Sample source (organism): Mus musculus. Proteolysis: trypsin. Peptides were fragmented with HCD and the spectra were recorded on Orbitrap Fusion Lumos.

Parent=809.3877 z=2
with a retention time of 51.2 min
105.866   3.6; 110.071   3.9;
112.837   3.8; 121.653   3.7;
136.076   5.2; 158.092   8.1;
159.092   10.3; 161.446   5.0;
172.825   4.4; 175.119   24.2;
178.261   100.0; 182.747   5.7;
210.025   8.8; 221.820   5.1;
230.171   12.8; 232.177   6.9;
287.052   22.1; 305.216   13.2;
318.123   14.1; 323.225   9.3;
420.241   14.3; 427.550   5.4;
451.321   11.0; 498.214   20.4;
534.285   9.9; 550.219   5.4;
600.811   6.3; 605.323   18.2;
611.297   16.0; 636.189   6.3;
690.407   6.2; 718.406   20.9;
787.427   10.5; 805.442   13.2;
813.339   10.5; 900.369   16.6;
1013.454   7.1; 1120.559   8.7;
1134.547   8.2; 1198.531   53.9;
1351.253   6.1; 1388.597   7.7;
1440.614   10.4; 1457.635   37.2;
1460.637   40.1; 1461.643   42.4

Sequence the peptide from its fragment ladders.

For precursor m/z 809.3877 and charge 2+: neutral mass 1616.761 Da.

y ions, from the C-terminus, starting at water plus a proton (19.018):
y1 175.119: +156.101 = R
y3 498.214: +323.095 = perhaps C(+57.02) + Y (order unknown)
y5 813.339: +315.125 = perhaps E + W (order unknown)
y6 900.369: +87.030 = S
y7 1013.454: +113.085 = L/I
y9 1198.531: +185.077 = perhaps A + N, or G + Q (order unknown)
Subtracting the last y ion from MH+: 419.24 = D with the terminal +304.21

b ladder, read from the N-terminal end, beginning with a proton (1.007):
b1 420.241: +419.234 = D with the terminal +304.21
b2 534.285: +114.044 = N
b3 605.323: +71.038 = A
b4 718.406: +113.083 = L/I
b5 805.442: +87.036 = S
b7 1120.559: +315.117 = perhaps E + W (order unknown)
Subtract the last b ion from the whole peptide (MH+, less water): 479.20 = a stretch of undetermined residues

Putting the steps together: (tmtpro)-DNALS[315.117][323.095]R. This is not a full sequence. L is written for L/I.

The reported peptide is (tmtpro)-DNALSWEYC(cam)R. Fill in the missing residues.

315.117 Da is WE, whose residues add up to 315.122.
323.095 Da is YC(cam), whose residues add up to 323.094.
Whole peptide: calculated 1616.758 Da, measured 1616.761.

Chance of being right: 0.99
Marked peaks:
* 175.119 = y1
* 498.214 = y3
* 813.339 = y5
* 900.369 = y6
* 1013.454 = y7
* 1198.531 = y9
* 420.241 = b1
* 534.285 = b2
* 605.323 = b3
* 718.406 = b4
* 805.442 = b5
* 1120.559 = b7
* 158.092 = y1-NH3
* 318.123 = y2-NH3
* 787.427 = b5-H2O
* 690.407 = a4
* 136.076 = immonium Y
* 159.092 = immonium W
* 305.216 = whole tag